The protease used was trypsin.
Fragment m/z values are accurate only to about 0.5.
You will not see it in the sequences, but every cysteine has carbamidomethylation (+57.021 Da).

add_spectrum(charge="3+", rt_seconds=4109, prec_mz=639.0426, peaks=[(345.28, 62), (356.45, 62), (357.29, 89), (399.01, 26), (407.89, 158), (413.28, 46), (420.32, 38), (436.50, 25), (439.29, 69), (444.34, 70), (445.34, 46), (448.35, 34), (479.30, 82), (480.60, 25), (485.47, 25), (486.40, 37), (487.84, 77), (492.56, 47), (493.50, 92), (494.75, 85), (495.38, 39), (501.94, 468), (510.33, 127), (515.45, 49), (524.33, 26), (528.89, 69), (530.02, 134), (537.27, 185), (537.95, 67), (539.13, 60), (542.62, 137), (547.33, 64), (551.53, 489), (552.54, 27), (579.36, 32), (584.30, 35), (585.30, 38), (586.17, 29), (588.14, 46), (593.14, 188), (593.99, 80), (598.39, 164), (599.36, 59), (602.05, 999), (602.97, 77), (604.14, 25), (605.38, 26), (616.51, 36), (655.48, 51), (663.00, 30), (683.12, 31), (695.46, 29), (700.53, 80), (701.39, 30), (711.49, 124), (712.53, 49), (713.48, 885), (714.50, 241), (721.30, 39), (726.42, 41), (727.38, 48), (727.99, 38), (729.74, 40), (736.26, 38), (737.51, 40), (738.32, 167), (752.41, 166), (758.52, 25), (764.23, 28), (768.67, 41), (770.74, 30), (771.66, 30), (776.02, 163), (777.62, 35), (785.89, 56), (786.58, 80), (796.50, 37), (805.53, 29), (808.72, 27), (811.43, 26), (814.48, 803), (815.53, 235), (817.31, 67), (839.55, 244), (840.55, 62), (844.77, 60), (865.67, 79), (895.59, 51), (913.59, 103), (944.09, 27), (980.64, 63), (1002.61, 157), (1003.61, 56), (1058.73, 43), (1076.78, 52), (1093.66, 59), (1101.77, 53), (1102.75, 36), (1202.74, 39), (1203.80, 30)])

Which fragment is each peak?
{"b10++": 602.05, "y7": 713.48, "y8 or b15++": 814.48, "b9++": 551.53, "b8++": 501.94, "b7": 839.55, "y7 isotope": 714.50, "b5": 598.39, "y8++": 407.89, "b8": 1002.61, "y10-H2O++": 530.02, "b6": 711.49, "y9": 913.59, "y7++": 357.29, "y4": 444.34, "b7 isotope": 840.55, "y3": 345.28, "b8 isotope": 1003.61, "b9": 1101.77, "b6 isotope": 712.53, "y5": 515.45, "b10": 1202.74, "b9 isotope": 1102.75, "b10 isotope": 1203.80, "y7-H2O": 695.46}

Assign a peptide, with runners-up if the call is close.
RTINILQYVTPTAVGIR, very strong, 99%

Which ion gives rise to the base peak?
What appears at m/z 602.05 is b10++, namely the first 10 residues (RTINILQYVT), charge 2+.

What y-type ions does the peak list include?
y3, y4, y5, y7, y8 and y9.

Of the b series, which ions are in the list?
b5, b6, b7, b8, b9 and b10.